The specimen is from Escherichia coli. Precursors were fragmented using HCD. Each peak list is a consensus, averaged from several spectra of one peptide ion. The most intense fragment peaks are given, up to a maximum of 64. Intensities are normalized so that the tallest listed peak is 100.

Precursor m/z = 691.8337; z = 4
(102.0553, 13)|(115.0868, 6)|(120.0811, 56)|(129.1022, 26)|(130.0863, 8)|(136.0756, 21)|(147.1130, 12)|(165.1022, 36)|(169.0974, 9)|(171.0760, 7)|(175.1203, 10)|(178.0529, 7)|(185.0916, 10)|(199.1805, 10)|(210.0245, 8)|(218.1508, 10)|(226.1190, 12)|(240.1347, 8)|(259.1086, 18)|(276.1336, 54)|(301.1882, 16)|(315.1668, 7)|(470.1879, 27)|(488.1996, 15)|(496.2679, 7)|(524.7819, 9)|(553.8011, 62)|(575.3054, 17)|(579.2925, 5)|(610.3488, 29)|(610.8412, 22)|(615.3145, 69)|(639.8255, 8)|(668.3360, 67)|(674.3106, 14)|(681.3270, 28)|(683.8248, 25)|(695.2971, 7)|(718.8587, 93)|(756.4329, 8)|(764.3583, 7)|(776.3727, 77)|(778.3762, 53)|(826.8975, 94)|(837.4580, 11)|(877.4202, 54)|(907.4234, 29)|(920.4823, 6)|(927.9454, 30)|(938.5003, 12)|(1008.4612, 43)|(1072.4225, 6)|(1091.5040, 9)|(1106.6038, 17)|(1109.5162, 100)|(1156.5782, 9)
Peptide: LTHRLTDTPAIVSTDADEM(+15.99)STQM(+15.99)AK
Probability correct: 90%
PTMs: oxidation on M19 and oxidation on M23
Elemental formula: C113H190N32O44S2
Theoretical neutral mass: 2763.3055 Da
Intensity explained: 20%
Bond coverage: 8 of 24
Order not fixed by the main ion series: L1-D7, P9-A10, V12-A16, D17-M19, S20-M23
Interpreted peaks:
mz,ion
102.0553,imm. E
129.1022,y1-H2O
130.0863,y1-NH3
147.1130,y1
218.1508,y2
301.1882,y3-CH4SO
553.8011,b10++
610.3488,b11++
610.8412,b11++ iso1
681.3270,y6
764.3583,y7-CH4SO
837.4580,b7
920.4823,b8-H2O
938.5003,b8
1072.4225,y9
1106.6038,b10